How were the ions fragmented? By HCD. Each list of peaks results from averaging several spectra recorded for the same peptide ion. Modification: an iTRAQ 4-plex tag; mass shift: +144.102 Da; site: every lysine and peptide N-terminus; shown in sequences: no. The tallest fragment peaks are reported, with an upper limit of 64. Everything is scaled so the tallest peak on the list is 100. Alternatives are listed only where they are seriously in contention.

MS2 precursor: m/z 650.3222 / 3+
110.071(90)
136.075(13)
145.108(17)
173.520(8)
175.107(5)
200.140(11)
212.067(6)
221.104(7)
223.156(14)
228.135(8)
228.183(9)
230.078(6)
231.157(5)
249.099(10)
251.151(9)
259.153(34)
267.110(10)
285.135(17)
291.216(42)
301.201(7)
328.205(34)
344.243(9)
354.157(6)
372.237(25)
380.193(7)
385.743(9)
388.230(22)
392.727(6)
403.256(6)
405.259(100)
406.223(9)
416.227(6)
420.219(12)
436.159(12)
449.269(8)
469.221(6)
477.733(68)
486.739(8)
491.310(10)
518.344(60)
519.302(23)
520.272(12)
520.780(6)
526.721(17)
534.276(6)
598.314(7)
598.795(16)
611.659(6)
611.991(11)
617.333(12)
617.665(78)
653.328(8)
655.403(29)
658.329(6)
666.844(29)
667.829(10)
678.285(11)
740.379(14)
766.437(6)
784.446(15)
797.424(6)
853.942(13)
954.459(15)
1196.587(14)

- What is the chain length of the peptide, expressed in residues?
  Length: 13 residues.

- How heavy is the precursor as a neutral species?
  (m/z − 1.00728) × 3 = 1947.945 Da.

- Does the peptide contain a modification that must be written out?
  Yes: phosphorylation on S5.

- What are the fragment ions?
  291.216 y(1), 405.259 y(2), 518.344 y(3), 655.403 y(4), 328.205 y(4)^2, 784.446 y(5), 392.727 y(5)^2, 449.269 y(6)^2, 259.153 b(1), 372.237 b(2), 519.302 b(3), 526.721 b(7)^2, 388.230 y(2)-17, 766.437 y(5)-18, 598.314 y(9)-98^2, 666.844 y(10)-98^2, 740.379 y(11)-98^2, 420.219 b(6)-98^2, 954.459 b(7)-98, 477.733 b(7)-98^2, 534.276 b(8)-98^2, 1196.587 b(9)-98, 598.795 b(9)-98^2, 231.157 a(1), 344.243 a(2), 491.310 a(3), 617.665 parent-98^3, 200.140 IN-28 internal, 223.156 HI-28 internal, 228.135 IN internal, 230.078 ND internal, 249.099 EH-18 internal, 251.151 HI internal, 267.110 EH internal, 285.135 FH internal, 380.193 IEH internal, 110.071 imm(H), 145.108 tag ion

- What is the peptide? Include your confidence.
  NIFHS(ph)NDIEHINK, very strong

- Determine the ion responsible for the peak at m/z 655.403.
  m/z 655.403 represents y(4), namely the last 4 residues (HINK), charge 1+.